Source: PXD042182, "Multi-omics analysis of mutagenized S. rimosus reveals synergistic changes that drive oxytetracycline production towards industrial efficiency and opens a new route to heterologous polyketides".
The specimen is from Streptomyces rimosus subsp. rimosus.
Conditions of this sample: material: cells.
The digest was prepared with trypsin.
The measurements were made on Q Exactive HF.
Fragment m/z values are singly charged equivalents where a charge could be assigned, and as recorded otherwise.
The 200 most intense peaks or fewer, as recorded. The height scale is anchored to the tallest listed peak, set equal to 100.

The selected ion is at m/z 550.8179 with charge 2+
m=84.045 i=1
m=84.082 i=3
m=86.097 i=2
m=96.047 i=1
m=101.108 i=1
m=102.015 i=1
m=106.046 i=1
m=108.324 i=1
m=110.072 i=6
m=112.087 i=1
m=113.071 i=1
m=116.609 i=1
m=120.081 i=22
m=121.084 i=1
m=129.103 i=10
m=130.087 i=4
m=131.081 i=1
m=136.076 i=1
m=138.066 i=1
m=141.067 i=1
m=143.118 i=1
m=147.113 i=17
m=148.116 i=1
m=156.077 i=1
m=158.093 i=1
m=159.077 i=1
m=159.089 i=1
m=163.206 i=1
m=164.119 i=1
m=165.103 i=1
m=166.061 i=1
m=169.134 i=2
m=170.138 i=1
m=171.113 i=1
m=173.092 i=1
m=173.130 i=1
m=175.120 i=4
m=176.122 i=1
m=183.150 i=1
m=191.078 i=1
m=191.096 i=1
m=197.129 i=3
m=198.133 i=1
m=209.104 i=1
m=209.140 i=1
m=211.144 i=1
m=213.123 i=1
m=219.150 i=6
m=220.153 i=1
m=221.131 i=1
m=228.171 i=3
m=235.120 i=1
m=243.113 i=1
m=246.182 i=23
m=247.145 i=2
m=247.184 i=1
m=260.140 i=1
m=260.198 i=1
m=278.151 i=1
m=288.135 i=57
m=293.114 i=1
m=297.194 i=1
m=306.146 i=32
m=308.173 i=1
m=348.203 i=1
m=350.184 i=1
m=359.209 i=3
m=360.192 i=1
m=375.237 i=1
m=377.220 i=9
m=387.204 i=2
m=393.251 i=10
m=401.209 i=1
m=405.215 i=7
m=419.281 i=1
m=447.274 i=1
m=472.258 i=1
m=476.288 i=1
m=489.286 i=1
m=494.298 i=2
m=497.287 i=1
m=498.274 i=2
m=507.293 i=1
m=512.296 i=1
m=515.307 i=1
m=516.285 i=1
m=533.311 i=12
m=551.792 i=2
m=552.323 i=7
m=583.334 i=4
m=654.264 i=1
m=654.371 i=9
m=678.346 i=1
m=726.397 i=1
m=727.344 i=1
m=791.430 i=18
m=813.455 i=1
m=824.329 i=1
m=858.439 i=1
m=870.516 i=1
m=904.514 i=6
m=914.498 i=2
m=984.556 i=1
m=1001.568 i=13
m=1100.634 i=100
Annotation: 175.120 y1 +R, 375.237 y3 +SL, 512.296 y4 +H, 583.334 y5 +A, 654.371 y6 +A, 791.430 y7 +H, 904.514 y8 +L, 1001.568 y9 +P, 197.129 b2 +VP, 447.274 b4 +LH, 158.093 y1-NH3, 169.134 a2, 419.281 a4, 1100.634 prec, 86.097 immonium L/I, 110.072 immonium H, 112.087 immonium R-NH3, 170.138 a2 13C, 176.122 y1 13C, 198.133 b2 13C
Peptide call: VPLHAAHSLR (0.99)
Formula: C49H81N17O12
Calculated monoisotopic mass: 1099.6251 Da
Precursor mass error: -3.5 ppm
Bonds covered: 8 of 9
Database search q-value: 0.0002
From protein: Thermostable monoacylglycerol lipase (SRIMR7_30395, A0ABY3Z827)
Position in protein: 160-169
Residues the ladder does not order: S8-L9